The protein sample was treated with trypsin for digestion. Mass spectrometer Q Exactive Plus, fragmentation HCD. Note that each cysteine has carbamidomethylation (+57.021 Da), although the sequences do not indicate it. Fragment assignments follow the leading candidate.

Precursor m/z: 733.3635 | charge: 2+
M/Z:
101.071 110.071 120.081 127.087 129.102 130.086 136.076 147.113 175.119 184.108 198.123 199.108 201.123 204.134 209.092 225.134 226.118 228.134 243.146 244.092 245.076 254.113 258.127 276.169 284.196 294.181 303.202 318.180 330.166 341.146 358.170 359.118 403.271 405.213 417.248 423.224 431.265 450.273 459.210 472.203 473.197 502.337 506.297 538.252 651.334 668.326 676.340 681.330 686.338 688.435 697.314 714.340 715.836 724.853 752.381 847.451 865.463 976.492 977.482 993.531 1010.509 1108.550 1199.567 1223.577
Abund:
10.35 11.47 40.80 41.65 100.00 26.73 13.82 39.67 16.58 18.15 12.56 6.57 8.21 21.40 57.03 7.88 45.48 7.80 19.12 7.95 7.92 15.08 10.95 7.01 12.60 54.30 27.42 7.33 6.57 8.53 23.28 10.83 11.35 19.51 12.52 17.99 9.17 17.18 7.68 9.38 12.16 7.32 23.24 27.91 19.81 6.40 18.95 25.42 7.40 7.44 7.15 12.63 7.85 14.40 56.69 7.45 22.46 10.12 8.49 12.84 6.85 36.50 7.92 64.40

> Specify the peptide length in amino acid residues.
It has 12 residues.

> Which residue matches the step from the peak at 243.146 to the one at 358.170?
The distance between the peaks is 115.024, which fits the residue mass of aspartate (D), 115.027.

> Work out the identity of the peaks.
147.113 [y1+], 294.181 [y2+], 423.224 [y3+], 538.252 [y4+], 651.334 [y5+], 752.381 [y6+], 865.463 [y7+], 993.531 [y8+], 1108.550 [y9+], 1223.577 [y10+], 676.340 [y11++], 243.146 [b2+], 358.170 [b3+], 473.197 [b4+], 714.340 [b6+], 129.102 [y1-H2O+], 130.086 [y1-NH3+], 276.169 [y2-H2O+], 405.213 [y3-H2O+], 847.451 [y7-H2O+], 976.492 [y8-NH3+], 225.134 [b2-H2O+], 226.118 [b2-NH3+], 341.146 [b3-NH3+], 697.314 [b6-NH3+], 724.853 [parent-NH3++], 244.092 [internal DQ], 245.076 [internal DE], 330.166 [internal TLD], 359.118 [internal DDQ], 459.210 [internal TLDE], 472.203 [internal DDQI], 101.071 [immonium Q], 120.081 [immonium F]

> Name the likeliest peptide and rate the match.
NKDDQITLDEFK, probability 99%

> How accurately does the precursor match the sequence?
The m/z calculates to 733.3621, so the error is +1.9 ppm.

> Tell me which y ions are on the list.
y1, y2, y3, y4, y5, y6, y7, y8, y9, y10 and y11.